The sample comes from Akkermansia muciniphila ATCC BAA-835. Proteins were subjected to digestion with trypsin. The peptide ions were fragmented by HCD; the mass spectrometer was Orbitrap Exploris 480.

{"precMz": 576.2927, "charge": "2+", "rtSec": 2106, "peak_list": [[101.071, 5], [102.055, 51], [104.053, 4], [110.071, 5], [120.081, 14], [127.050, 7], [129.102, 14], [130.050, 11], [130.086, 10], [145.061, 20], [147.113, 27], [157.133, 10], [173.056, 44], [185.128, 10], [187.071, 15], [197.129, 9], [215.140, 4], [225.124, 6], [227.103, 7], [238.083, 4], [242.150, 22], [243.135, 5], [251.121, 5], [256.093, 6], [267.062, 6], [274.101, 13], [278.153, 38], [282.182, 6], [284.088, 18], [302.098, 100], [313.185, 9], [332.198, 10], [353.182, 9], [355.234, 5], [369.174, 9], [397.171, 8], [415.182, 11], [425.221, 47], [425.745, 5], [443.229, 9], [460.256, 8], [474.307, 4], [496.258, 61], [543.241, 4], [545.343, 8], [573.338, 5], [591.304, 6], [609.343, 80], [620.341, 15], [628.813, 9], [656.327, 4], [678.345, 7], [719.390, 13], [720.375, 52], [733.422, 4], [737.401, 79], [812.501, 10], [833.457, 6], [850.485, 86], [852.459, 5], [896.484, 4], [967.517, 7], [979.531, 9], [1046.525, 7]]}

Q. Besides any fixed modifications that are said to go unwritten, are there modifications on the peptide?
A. Modifications to report: none.

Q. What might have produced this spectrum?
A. DGELQLAFMK 99%

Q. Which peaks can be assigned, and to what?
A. 101.071 is imm(Q), 102.055 is imm(E), 104.053 is imm(M), 120.081 is imm(F), 129.102 is y1-H2O, 130.086 is y1-NH3, 145.061 is a2, 147.113 is y1, 157.133 is internal LA-CO, 173.056 is b2, 185.128 is internal LA, 187.071 is internal GE, 215.140 is internal EL-CO, 225.124 is internal EL-H2O, 242.150 is internal LQ, 243.135 is internal EL, 274.101 is a3, 278.153 is y2, 284.088 is b3-H2O, 302.098 is b3, 313.185 is internal QLA, 332.198 is internal LAF, 355.234 is internal LQL, 397.171 is b4-H2O, 415.182 is b4, 425.221 is y3, 425.745 is y7^2, 460.256 is internal QLAF, 496.258 is y4, 543.241 is b5, 609.343 is y5, 656.327 is b6, 720.375 is y6-NH3, 737.401 is y6, 833.457 is y7-NH3, 850.485 is y7, 979.531 is y8

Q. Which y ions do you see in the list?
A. y1, y2, y3, y4, y5, y6, y7 and y8.

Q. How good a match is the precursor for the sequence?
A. The computed m/z is 576.2919; the error is therefore +1.4 ppm.

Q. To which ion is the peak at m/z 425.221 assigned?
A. Assignment for m/z 425.221: y3, i.e. the last 3 residues (FMK), charge 1+.

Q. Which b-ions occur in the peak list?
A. b2, b3, b4, b5 and b6.